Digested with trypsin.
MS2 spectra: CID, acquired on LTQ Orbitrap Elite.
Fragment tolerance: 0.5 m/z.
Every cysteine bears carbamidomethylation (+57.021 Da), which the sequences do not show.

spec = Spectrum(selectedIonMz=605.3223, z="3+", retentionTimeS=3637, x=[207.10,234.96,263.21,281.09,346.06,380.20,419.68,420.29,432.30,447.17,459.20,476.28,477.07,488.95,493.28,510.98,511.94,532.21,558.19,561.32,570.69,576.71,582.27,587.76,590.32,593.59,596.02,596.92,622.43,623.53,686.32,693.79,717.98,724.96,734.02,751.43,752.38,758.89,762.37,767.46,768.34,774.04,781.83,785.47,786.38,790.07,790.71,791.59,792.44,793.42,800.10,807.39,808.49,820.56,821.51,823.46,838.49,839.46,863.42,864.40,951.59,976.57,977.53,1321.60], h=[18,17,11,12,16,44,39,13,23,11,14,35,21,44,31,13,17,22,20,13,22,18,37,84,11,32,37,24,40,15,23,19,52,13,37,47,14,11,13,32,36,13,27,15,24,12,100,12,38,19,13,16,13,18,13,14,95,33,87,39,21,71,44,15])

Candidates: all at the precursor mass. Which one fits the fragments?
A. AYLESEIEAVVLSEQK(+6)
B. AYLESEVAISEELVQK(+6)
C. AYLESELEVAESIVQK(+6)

Choose B, AYLESEVAISEELVQK(+6).

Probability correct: 99%
Peak labels:
a2 207.10
y2-H2O 263.21
y2 281.09
y3 380.20
b8(2+) 432.30
b4-H2O 459.20
y8(2+) 476.28
b9(2+) 488.95
y4 493.28
y9(2+) 511.94
b10(2+) 532.21
y10(2+) 561.32
b11-H2O(2+) 587.76
y5 622.43
y5+i 623.53
b13(2+) 717.98
y13-H2O(2+) 724.96
y13(2+) 734.02
y6 751.43
y6+i 752.38
b14(2+) 767.46
y14(2+) 790.71
b7 792.44
b7+i 793.42
y7-H2O 820.56
y7 838.49
y7+i 839.46
b8 863.42
b8+i 864.40
y8 951.59
b9 976.57
b9+i 977.53
b12 1321.60